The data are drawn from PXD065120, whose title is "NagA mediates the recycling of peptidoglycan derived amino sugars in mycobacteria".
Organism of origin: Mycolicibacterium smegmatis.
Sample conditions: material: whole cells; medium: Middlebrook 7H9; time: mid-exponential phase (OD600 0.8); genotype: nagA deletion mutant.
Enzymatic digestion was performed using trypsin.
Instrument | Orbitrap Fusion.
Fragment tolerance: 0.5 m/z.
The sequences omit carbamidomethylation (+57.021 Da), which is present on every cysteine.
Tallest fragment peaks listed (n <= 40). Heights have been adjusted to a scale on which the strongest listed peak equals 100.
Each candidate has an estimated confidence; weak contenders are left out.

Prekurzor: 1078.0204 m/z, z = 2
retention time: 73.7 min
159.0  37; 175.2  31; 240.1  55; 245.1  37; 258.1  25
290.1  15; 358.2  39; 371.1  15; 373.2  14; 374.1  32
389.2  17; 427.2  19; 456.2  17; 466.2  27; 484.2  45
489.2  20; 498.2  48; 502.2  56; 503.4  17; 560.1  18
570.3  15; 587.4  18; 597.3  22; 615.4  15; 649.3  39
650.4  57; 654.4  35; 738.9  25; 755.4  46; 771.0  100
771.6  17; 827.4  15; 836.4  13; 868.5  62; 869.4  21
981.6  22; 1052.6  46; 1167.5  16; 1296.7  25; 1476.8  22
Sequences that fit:
1. GSIEDIPM[+15.9949]EDAILTGVAHDR, 99%
Calculated monoisotopic mass: 2154.0263 Da
Precursor mass error: -0.0 ppm
Intensity explained: 65%
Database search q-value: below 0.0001
Source protein: Aspartokinase (ask, I7GFK4)
Position in protein: 243-262
Taxon: Mycolicibacterium smegmatis
Observed mass: 2154.026 Da
Order not shown by the fragments: G1-I3, E4-D5, P7-M8, G15-V16
Marked peaks:
159.0  37 <?>; 175.2  31 <y1>; 240.1  55 <b3-H2O>; 245.1  37 <?>; 258.1  25 <b3>
290.1  15 <y2>; 358.2  39 <?>; 371.1  15 <?>; 373.2  14 <?>; 374.1  32 <?>
389.2  17 <?>; 427.2  19 <y3>; 456.2  17 <?>; 466.2  27 <?>; 484.2  45 <b5-H2O>
489.2  20 <?>; 498.2  48 <y4>; 502.2  56 <b5>; 503.4  17 <b5+i>; 560.1  18 <?>
570.3  15 <?>; 587.4  18 <a6>; 597.3  22 <y5 or b6-H2O>; 615.4  15 <b6>; 649.3  39 <y12²⁺>
650.4  57 <?>; 654.4  35 <y6>; 738.9  25 <?>; 755.4  46 <y7>; 771.0  100 <y14²⁺>
771.6  17 <?>; 827.4  15 <y15²⁺>; 836.4  13 <?>; 868.5  62 <y8>; 869.4  21 <y8+i>
981.6  22 <y9>; 1052.6  46 <y10>; 1167.5  16 <y11>; 1296.7  25 <y12>; 1476.8  22 <?>